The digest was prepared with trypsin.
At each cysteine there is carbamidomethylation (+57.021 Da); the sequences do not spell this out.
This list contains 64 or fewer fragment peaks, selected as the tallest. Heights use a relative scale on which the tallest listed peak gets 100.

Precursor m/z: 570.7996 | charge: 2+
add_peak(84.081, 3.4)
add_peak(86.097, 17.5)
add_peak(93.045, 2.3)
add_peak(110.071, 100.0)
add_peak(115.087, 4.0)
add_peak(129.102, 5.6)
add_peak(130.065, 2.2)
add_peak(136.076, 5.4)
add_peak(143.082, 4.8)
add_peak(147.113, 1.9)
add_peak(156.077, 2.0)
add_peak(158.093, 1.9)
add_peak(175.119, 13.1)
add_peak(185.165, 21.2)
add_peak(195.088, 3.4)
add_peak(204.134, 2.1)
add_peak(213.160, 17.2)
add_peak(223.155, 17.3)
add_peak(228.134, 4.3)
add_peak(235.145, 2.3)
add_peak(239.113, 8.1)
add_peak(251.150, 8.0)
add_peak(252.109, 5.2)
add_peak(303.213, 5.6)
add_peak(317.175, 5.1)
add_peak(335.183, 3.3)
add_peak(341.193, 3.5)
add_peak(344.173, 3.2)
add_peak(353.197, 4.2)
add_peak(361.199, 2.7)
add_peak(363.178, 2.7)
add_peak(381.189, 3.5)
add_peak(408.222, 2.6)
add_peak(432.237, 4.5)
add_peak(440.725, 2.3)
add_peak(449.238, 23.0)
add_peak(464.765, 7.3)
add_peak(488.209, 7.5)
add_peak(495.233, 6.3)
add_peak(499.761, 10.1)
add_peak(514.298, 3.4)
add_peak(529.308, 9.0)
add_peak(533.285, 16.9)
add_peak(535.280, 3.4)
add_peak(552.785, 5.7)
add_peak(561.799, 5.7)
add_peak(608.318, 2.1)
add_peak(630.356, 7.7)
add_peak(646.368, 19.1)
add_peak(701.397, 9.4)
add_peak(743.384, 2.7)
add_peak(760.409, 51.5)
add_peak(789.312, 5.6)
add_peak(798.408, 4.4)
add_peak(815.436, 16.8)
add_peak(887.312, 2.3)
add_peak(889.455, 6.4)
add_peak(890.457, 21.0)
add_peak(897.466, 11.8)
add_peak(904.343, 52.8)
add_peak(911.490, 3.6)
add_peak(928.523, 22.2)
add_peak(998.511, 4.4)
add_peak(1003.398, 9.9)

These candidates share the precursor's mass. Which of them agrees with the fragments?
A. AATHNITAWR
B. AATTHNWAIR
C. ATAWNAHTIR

The answer is A.

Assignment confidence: high
Fragment ions: 86.097 is immonium L/I, 110.071 is immonium H, 115.087 is a2, 143.082 is b2, 158.093 is y1-NH3, 175.119 is y1, 228.134 is internal-NI, 239.113 is b5-H2O 2+, 252.109 is internal-HN, 344.173 is y2-NH3, 361.199 is y2, 363.178 is b4-H2O, 381.189 is b4, 432.237 is y3, 440.725 is y7-NH3 2+, 449.238 is y7 2+, 495.233 is b5, 499.761 is y8 2+, 533.285 is y4, 535.280 is y9 2+, 561.799 is parent-H2O 2+, 608.318 is b6, 646.368 is y5, 743.384 is y6-NH3, 760.409 is y6, 897.466 is y7, 998.511 is y8